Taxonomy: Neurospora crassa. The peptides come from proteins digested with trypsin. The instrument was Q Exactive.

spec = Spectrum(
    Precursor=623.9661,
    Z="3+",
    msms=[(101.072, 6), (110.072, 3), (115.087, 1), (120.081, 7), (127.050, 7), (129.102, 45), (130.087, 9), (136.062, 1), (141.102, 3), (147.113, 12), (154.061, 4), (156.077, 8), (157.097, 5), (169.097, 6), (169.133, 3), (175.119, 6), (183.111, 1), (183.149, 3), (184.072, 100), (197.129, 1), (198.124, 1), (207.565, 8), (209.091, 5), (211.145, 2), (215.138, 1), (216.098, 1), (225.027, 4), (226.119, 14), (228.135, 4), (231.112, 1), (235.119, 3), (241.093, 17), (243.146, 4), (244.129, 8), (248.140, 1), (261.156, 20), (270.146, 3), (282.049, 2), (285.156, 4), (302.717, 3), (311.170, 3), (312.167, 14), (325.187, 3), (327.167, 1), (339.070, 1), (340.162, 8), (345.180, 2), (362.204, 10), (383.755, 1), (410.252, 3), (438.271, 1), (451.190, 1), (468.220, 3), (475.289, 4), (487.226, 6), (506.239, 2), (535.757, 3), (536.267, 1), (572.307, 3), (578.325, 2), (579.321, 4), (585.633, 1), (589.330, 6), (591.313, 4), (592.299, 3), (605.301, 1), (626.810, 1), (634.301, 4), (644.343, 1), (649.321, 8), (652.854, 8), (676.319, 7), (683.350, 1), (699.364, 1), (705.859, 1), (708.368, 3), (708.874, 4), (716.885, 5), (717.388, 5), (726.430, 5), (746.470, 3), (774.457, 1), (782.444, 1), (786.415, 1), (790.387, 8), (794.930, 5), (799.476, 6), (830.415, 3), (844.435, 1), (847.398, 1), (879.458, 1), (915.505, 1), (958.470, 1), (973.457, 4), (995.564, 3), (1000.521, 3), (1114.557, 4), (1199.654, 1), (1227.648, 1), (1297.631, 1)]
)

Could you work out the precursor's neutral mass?
It comes to 1868.876 Da, via (m/z − 1.00728) × 3.

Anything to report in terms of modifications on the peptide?
Yes, report phosphorylation on S1.

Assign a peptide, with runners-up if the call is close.
1. S(+79.97)GGGVQFSRDPLNLTNK 0.99

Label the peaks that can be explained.
- 101.072: imm(Q)
- 120.081: imm(F)
- 127.050: b2-98
- 129.102: y1-18
- 130.087: y1-17
- 147.113: y1
- 157.097: int(GV)
- 183.149: int(PL-28)
- 184.072: b3-98
- 197.129: int(LT-18)
- 211.145: int(PL)
- 215.138: int(LT)
- 216.098: int(TN)
- 225.027: b2
- 228.135: int(VQ)
- 241.093: b4-98
- 243.146: y2-18
- 244.129: y2-17
- 261.156: y2
- 282.049: b3
- 285.156: int(GVQ)
- 325.187: int(PLN)
- 339.070: b4
- 340.162: b5-98
- 345.180: y3-17
- 362.204: y3
- 438.271: int(PLNL)
- 468.220: b6-98
- 475.289: y4
- 487.226: b10-98^2+
- 506.239: int(FSRD)
- 535.757: b11-98^2+
- 572.307: y5-17
- 579.321: y10^2+
- 589.330: y5
- 591.313: parent-98^3+
- 592.299: b12-98^2+
- 644.343: y11-17^2+
- 649.321: b13-98^2+
- 652.854: y11^2+
- 705.859: b14-98^2+
- 708.368: y12-17^2+
- 708.874: y12-17^2+ iso1
- 716.885: y12^2+
- 717.388: y12^2+ iso1
- 782.444: y7-17
- 786.415: y14-17^2+
- 794.930: y14^2+
- 799.476: y7
- 973.457: b10-98
- 1297.631: b13-98